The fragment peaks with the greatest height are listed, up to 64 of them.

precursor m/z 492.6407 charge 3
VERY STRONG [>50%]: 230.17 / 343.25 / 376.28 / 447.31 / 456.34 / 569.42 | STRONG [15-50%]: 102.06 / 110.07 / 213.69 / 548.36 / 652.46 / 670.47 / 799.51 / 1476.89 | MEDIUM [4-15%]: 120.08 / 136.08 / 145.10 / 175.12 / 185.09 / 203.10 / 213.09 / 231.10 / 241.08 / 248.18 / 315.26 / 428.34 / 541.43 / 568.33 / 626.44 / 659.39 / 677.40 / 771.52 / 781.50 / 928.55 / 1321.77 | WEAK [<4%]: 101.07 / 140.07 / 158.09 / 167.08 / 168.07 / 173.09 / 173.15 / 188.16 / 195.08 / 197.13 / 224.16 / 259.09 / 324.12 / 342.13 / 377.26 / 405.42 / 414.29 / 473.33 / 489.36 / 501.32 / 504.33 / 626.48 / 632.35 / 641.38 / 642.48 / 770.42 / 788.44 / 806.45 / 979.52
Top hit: [TMT6plex]-LIITEETAK[TMT6plex] (99%)
Modifications: a TMT 6/10/11-plex tag on the N-terminus and a TMT 6/10/11-plex tag on K9
Elemental formula: C61[13C]8H120N12[15N]2O20
Error: -0.7 ppm
Backbone bonds with an ion: 8 of 8
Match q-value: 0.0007
Source protein: Phenylalanine--tRNA ligase beta subunit (FARSB, Q9NSD9)
Precursor neutral mass: 1474.900 Da
Assignments: Imm-E at 102.06; int. TA-28 at 145.10; int. TA at 173.09; int. TE-28 at 203.10; int. TE-18 at 213.09; y2^2 at 224.16; whole tag at 230.17; int. TE at 231.10; int. EE-18 at 241.08; int. EE at 259.09; a1 at 315.26; b1 at 343.25; y1 at 376.28; a2 at 428.34; y2 at 447.31; b2 at 456.34; a3 at 541.43; y3 at 548.36; b3 at 569.42; a4 at 642.48; b4-18 at 652.46; y4-18 at 659.39; b4 at 670.47; y4 at 677.40; a5 at 771.52; b5-18 at 781.50; y5-18 at 788.44; b5 at 799.51; y5 at 806.45; b6 at 928.55

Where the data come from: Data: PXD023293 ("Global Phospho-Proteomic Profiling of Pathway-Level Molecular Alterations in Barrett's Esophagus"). This one is from Homo sapiens. Conditions of this sample: material: esophageal biopsy; multiplexed: Barrett's esophagus, paired adjacent normal and non-Barrett's control biopsies. Proteolysis was carried out with trypsin. Run on Q Exactive HF-X. Peaks come from MaxQuant's processed lists, in which most multiply charged fragments are given as 1+.